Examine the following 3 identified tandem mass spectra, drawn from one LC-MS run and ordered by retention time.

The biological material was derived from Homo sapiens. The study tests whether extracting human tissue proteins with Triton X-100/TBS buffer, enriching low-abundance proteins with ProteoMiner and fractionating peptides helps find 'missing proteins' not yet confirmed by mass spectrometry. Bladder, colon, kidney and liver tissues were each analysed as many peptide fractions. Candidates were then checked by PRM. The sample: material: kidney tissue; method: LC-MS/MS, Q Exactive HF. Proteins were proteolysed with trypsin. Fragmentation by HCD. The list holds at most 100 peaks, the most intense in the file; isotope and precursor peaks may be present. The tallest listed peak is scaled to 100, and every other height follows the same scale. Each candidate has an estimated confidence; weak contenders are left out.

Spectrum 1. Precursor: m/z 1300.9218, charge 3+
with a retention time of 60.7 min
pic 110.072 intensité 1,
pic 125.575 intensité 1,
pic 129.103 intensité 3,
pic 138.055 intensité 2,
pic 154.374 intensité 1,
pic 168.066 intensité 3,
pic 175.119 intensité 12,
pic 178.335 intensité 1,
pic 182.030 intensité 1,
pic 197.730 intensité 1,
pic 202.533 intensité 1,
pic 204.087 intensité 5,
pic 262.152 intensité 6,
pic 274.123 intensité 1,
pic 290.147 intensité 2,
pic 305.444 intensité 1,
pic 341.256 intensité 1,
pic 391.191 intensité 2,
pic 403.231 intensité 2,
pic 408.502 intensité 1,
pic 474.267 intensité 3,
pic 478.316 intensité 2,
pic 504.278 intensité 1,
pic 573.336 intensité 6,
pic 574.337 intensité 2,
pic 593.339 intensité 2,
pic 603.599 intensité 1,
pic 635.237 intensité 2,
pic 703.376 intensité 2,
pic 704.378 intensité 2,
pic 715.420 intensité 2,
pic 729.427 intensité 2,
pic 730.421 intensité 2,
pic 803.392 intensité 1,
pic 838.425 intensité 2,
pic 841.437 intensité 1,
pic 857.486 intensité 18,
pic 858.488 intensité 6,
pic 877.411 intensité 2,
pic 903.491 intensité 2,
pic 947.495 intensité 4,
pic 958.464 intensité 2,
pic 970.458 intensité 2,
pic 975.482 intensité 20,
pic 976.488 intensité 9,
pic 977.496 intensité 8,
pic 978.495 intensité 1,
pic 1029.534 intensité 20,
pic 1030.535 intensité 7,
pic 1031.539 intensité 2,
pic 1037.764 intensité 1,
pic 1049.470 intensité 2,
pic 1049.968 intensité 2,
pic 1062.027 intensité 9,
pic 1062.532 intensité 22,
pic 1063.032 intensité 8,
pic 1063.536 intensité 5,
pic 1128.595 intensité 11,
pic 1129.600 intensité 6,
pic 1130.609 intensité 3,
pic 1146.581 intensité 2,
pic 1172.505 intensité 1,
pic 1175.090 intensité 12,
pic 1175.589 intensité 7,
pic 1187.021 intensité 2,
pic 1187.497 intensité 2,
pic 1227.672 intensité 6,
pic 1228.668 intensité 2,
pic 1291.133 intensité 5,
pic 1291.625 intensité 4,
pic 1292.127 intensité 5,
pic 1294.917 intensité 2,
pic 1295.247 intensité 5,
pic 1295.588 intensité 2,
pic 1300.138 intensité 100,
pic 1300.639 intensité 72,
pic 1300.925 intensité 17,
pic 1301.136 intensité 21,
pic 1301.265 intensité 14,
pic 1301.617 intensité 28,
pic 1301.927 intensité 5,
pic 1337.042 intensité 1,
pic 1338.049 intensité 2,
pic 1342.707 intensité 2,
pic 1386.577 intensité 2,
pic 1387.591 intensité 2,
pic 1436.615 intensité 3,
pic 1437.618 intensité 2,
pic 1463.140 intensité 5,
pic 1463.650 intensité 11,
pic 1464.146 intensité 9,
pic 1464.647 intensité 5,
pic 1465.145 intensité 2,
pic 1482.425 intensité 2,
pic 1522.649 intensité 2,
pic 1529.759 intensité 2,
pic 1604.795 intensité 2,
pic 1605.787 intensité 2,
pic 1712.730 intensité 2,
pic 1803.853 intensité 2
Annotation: 175.119 y1 +R; 290.147 y2 +D; 403.231 y3 +L; 474.267 y4 +A; 573.336 y5 +V; 729.427 y7 +GV; 857.486 y9 +GA; 1029.534 y11 +GD; 1128.595 y12 +V; 1227.672 y13 +V; 1342.707 y14 +D; 1463.140 y29(2+); 341.256 b3 +KLV; 478.316 b4 +H; 593.339 b5 +D; 838.425 b7 +MN; 975.482 b8 +H; 1049.470 b18(2+); 1337.042 b24(2+); 1386.577 b25(2+) +V; 958.464 b8-NH3; 947.495 a8; 1294.917 precursor-NH3(3+); 110.072 imm H; 574.337 y5 isotope; 858.488 y9 isotope; 976.488 b8 isotope; 977.496 b8 2nd isotope; 978.495 b8 3rd isotope; 1030.535 y11 isotope; 1031.539 y11 2nd isotope; 1049.968 b18(2+) isotope; 1129.600 y12 isotope; 1130.609 y12 2nd isotope; 1228.668 y13 isotope; 1295.247 precursor-NH3(3+) isotope; 1295.588 precursor-NH3(3+) 2nd isotope; 1463.650 y29(2+) isotope; 1464.146 y29(2+) 2nd isotope; 1464.647 y29(2+) 3rd isotope
Candidate peptides:
1) KLVHDMNHPPSGEYFGQC(+57.02)GGC(+57.02)GEDVVGDGAGVVALDR picked at isotope +1	probable
Elemental formula: C164H251N49O56S3; Calculated mass: 3898.7461 Da; Source protein: Thyroid receptor-interacting protein 6 (TRIP6, Q15654); Residues the ladder does not order: K1-V3, M6-N7, P9-C18, G19-E23, G27-D28, G29-A30, G31-V32

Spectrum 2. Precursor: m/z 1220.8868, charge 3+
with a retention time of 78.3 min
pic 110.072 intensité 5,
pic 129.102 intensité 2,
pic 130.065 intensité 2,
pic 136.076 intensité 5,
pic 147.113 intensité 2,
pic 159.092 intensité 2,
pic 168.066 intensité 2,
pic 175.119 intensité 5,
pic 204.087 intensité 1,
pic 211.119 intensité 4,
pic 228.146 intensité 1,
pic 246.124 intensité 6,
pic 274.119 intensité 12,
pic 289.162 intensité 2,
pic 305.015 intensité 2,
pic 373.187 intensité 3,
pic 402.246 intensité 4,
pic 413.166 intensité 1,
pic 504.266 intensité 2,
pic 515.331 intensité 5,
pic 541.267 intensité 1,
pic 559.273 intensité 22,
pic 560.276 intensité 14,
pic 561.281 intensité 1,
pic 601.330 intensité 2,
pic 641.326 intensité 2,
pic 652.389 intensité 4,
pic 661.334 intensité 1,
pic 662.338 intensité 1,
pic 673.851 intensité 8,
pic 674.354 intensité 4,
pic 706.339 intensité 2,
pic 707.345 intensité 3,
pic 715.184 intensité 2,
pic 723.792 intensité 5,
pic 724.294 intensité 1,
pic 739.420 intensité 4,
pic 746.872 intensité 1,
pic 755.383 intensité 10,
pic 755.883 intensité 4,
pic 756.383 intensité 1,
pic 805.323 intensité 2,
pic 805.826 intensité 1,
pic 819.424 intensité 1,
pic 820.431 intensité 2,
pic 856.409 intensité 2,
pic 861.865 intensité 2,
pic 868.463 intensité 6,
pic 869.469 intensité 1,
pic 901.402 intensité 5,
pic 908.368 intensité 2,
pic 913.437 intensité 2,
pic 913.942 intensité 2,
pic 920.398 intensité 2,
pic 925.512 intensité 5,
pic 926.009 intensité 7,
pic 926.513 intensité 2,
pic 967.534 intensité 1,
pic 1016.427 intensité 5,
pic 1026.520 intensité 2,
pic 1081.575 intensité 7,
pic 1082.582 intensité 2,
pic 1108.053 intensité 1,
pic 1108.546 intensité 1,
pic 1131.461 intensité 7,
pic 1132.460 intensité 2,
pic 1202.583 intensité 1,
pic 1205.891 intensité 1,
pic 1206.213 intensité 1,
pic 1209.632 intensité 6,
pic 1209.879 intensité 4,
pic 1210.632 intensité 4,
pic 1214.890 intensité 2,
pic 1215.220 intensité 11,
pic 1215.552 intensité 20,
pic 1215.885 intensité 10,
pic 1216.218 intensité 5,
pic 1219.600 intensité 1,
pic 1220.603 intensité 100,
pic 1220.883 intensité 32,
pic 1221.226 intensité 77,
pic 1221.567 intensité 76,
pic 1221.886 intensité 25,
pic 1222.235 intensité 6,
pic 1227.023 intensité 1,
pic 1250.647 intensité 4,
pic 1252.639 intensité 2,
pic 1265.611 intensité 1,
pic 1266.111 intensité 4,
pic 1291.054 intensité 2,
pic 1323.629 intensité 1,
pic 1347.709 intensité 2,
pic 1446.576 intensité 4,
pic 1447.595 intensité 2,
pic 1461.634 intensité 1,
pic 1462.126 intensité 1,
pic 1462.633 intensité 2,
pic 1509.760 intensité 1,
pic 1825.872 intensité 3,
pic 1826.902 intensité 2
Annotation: 175.119 y1 +R; 289.162 y2 +N; 402.246 y3 +L; 515.331 y4 +L; 652.389 y5 +H; 739.420 y6 +S; 868.463 y7 +E; 967.534 y8 +V; 1081.575 y9 +N; 1209.632 y10 +Q; 673.851 y11(2+) +H; 1509.760 y12 +Y; 755.383 y12(2+); 856.409 y14(2+) +SD; 1825.872 y15 +N; 913.437 y15(2+); 1026.520 y17(2+) +LL; 1108.053 y18(2+) +Y; 1265.611 y20(2+) +WE; 228.146 b2 +AR; 541.267 b5 +PSE; 901.402 b9; 1016.427 b10 +D; 1131.461 b11 +D; 1446.576 b13 +WE; 723.792 b13(2+); 805.323 b14(2+) +Y; 861.865 b15(2+) +L; 1461.634 b25(2+); 746.872 y12-NH3(2+); 211.119 b2-NH3; 1214.890 precursor-H2O(3+); 1215.220 precursor-NH3(3+); 110.072 imm H; 136.076 imm Y; 159.092 imm W; 674.354 y11(2+) isotope; 724.294 b13(2+) isotope; 755.883 y12(2+) isotope; 756.383 y12(2+) 2nd isotope; 805.826 b14(2+) isotope; 869.469 y7 isotope; 913.942 y15(2+) isotope; 1082.582 y9 isotope; 1108.546 y18(2+) isotope; 1132.460 b11 isotope; 1210.632 y10 isotope; 1215.552 precursor-NH3(3+) isotope; 1215.885 precursor-NH3(3+) 2nd isotope; 1216.218 precursor-NH3(3+) 3rd isotope; 1266.111 y20(2+) isotope; 1462.126 b25(2+) isotope; 1462.633 b25(2+) 2nd isotope
Candidate peptides:
1) ARPSETGSDDDWEYLLNSDYHQNVESHLLNR	secure
Elemental formula: C156H230N46O57; Calculated mass: 3659.6513 Da; Source protein: Anaphase-promoting complex subunit 1 (ANAPC1, Q9H1A4); Residues the ladder does not order: A1-R2, P3-E5, T6-D9, W12-E13, S18-D19

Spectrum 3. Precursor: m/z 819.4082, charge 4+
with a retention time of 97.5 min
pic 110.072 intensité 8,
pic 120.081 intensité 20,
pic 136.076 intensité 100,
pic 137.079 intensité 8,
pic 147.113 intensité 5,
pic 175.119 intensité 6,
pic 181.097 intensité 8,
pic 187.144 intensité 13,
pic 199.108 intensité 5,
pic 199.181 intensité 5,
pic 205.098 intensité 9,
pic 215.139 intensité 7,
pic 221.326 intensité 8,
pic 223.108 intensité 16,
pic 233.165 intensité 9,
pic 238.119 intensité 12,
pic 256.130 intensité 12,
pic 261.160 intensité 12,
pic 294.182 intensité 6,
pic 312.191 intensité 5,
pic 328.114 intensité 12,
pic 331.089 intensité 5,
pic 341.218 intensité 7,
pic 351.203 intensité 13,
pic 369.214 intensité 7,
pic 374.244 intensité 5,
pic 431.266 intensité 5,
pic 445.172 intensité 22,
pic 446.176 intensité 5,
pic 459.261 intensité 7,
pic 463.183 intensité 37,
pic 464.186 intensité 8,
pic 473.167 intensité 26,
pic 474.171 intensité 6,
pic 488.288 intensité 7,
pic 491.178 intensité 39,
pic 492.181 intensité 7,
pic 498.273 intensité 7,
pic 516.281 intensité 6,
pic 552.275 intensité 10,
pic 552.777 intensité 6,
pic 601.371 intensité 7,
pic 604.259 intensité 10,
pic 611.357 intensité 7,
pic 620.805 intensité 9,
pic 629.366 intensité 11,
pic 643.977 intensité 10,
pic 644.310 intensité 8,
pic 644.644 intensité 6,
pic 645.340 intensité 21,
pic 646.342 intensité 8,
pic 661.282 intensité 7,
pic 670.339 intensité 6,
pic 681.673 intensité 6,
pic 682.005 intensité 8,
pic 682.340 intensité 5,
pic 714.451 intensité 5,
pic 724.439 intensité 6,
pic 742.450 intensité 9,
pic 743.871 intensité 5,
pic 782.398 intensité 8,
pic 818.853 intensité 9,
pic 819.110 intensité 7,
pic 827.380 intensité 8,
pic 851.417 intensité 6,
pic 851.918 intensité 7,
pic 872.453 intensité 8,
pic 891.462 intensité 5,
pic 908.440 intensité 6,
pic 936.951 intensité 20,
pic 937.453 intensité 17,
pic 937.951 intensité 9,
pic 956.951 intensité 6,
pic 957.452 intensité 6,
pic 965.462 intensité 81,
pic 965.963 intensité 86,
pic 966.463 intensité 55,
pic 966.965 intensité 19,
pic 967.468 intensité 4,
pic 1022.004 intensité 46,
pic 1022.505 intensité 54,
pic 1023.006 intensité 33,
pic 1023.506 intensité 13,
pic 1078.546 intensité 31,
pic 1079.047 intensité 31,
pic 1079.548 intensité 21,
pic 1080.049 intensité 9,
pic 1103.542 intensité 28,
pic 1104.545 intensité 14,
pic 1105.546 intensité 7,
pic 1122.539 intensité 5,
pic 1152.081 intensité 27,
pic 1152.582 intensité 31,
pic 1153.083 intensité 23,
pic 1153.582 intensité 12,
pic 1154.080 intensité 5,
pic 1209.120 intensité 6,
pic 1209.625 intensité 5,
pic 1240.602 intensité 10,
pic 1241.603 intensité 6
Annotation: 175.119 y1 +R; 645.340 y5; 782.398 y6 +H; 1103.542 y9 +PSH; 552.275 y9(2+); 1240.602 y10 +H; 620.805 y10(2+); 670.339 y11(2+) +V; 743.871 y12(2+) +F; 851.417 y14(2+) +SQ; 908.440 y15(2+) +N; 936.951 y16(2+) +G; 965.462 y17(2+) +G; 643.977 y17(3+); 1022.004 y18(2+) +L; 681.673 y18(3+); 1078.546 y19(2+) +L; 1152.081 y20(2+) +F; 328.114 b3 +(-17.03)-QES; 491.178 b4 +Y; 604.259 b5 +L; 661.282 b6 +G; 956.951 y17-NH3(2+); 473.167 b4-H2O; 463.183 a4; 181.097 int PT-H2O; 187.144 int TL-CO; 199.108 int PT; 215.139 int TL; 233.165 int LF-CO; 238.119 int GPT-H2O; 256.130 int GPT; 261.160 int LF; 294.182 int PTL-H2O; 312.191 int PTL; 341.218 int LLGG; 369.214 int LGPT; 374.244 int LFL; 431.266 int FLLG; 459.261 int PTLF; 110.072 imm H; 120.081 imm F; 136.076 imm Y; 137.079 imm Y isotope; 464.186 a4 isotope; 474.171 b4-H2O isotope; 492.181 b4 isotope; 552.777 y9(2+) isotope; 644.310 y17(3+) isotope; 644.644 y17(3+) 2nd isotope; 646.342 y5 isotope; 682.005 y18(3+) isotope; 682.340 y18(3+) 2nd isotope; 851.918 y14(2+) isotope; 937.453 y16(2+) isotope; 937.951 y16(2+) 2nd isotope; 957.452 y17-NH3(2+) isotope; 965.963 y17(2+) isotope; 966.463 y17(2+) 2nd isotope; 966.965 y17(2+) 3rd isotope; 1022.505 y18(2+) isotope; 1023.006 y18(2+) 2nd isotope; 1023.506 y18(2+) 3rd isotope; 1079.047 y19(2+) isotope; 1079.548 y19(2+) 2nd isotope; 1080.049 y19(2+) 3rd isotope; 1104.545 y9 isotope; 1105.546 y9 2nd isotope; 1152.582 y20(2+) isotope; 1153.083 y20(2+) 2nd isotope; 1153.582 y20(2+) 3rd isotope; 1241.603 y10 isotope
Candidate peptides:
1) (-17.03)-QESYLGPTLFLLGGNSQFVHPSHHPEIMR	secure
Elemental formula: C149H220N40O42S; Calculated mass: 3273.6030 Da; Source protein: sn-1-specific diacylglycerol lipase ABHD11 (ABHD11, Q8NFV4); Residues the ladder does not order: Q1-S3, P7-L9, S16-Q17, P21-H23, P25-M28